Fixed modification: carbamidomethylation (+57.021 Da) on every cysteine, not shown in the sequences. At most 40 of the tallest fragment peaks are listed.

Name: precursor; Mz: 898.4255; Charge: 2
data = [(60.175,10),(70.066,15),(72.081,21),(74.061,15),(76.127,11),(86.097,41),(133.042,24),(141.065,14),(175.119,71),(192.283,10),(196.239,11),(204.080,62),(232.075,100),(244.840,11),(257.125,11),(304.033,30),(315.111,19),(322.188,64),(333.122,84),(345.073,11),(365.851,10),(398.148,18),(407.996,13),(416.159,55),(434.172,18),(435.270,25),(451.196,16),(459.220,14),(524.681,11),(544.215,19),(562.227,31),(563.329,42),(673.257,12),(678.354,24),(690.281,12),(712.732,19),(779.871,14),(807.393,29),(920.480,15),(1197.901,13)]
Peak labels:
| m/z | ion |
|---|---|
| 74.061 | immonium T |
| 86.097 | immonium L/I |
| 133.042 | a_1 |
| 175.119 | y_1 |
| 204.080 | a_2 |
| 232.075 | b_2 |
| 257.125 | int(QQ) |
| 315.111 | b_3-H2O |
| 322.188 | y_2 |
| 333.122 | b_3 |
| 416.159 | b_4-H2O |
| 434.172 | b_4 |
| 435.270 | y_3 |
| 459.220 | int(TTQQ) |
| 544.215 | b_5-H2O |
| 562.227 | b_5 |
| 563.329 | y_4 |
| 673.257 | b_6-NH3 |
| 678.354 | y_5 |
| 690.281 | b_6 |
| 807.393 | y_6 |
| 920.480 | y_7 |
Top hit: CATTQQWLEDQLFR (0.99)
Modifications: only the fixed ones; Calculated monoisotopic mass: 1794.8359 Da; Mass error: +0.3 ppm; Matched intensity: 75%; Backbone bonds with an ion: 12 of 13

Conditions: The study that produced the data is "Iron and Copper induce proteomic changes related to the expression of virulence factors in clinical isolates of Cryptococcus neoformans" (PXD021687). Sample organism: Cryptococcus neoformans VNI. Sample conditions: strain: clinical isolate 2807 (VNI); material: cytoplasmic protein extract of yeast cells; medium: minimal medium. Proteins were digested with trypsin. The peptides were measured on Q Exactive HF.